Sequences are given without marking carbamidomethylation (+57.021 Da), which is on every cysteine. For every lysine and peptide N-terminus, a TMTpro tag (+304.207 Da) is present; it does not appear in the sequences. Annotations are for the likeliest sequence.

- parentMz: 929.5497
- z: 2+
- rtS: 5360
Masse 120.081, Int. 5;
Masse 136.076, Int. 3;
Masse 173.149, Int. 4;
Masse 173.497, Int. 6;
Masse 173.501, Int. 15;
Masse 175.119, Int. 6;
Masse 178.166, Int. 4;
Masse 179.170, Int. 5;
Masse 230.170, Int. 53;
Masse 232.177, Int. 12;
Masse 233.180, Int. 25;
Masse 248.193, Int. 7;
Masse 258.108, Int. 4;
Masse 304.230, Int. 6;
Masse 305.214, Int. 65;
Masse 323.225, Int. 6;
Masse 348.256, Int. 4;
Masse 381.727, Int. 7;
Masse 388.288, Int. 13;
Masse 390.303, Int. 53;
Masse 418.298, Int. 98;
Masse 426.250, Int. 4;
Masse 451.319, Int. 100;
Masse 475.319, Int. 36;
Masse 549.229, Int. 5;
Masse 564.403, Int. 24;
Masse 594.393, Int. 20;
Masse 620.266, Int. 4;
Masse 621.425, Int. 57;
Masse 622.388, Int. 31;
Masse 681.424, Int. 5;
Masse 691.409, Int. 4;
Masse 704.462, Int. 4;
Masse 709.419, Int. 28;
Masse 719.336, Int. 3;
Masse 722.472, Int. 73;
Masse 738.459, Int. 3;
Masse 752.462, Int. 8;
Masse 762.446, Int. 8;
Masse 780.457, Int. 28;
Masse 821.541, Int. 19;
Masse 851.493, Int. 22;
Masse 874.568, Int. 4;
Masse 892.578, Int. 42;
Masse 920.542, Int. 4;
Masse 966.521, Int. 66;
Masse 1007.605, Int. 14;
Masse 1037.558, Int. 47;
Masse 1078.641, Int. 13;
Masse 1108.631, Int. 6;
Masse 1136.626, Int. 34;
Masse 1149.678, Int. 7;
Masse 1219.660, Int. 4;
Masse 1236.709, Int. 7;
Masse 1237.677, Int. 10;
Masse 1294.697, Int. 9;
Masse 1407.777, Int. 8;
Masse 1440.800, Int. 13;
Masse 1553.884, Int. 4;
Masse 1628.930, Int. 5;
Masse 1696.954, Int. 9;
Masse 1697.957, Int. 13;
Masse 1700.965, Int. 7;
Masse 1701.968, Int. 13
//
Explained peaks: 451.319 (y1+ +K); 564.403 (y2+ +L); 621.425 (y3+ +G); 722.472 (y4+ +T); 821.541 (y5+ +V); 892.578 (y6+ +A); 1007.605 (y7+ +D); 1078.641 (y8+ +A); 1149.678 (y9+ +A); 1236.709 (y10+ +S); 1440.800 (y12+ +GF); 418.298 (b1+ +I); 475.319 (b2+ +G); 622.388 (b3+ +F); 709.419 (b4+ +S); 780.457 (b5+ +A); 851.493 (b6+ +A); 966.521 (b7+ +D); 1037.558 (b8+ +A); 1136.626 (b9+ +V); 1237.677 (b10+ +T); 1294.697 (b11+ +G); 1407.777 (b12+ +L); 704.462 (y4-H2O+); 874.568 (y6-H2O+); 691.409 (b4-H2O+); 762.446 (b5-H2O+); 1219.660 (b10-H2O+); 390.303 (a1+); 594.393 (a3+); 681.424 (a4+); 752.462 (a5+); 1108.631 (a9+); 920.542 (p-H2O++); 258.108 (int(AAD)); 120.081 (immonium F); 305.214 (cleaved tag)
Assignment: IGFSAADAVTGLK
How sure: very high
Mods: only the fixed ones | Chemical formula: C72[13C]14H142N16[15N]4O24 | Calculated mass: 1857.0857 Da | Precursor mass error: -0.5 ppm | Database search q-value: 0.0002 | Taxon: Rattus norvegicus | Neutral mass: 1857.085 Da | Order not shown by the fragments: none

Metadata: Species of origin: Rattus norvegicus. Sample details: material: whole brain. Proteins were subjected to digestion with trypsin. Spectra from Orbitrap Fusion, fragmentation method HCD.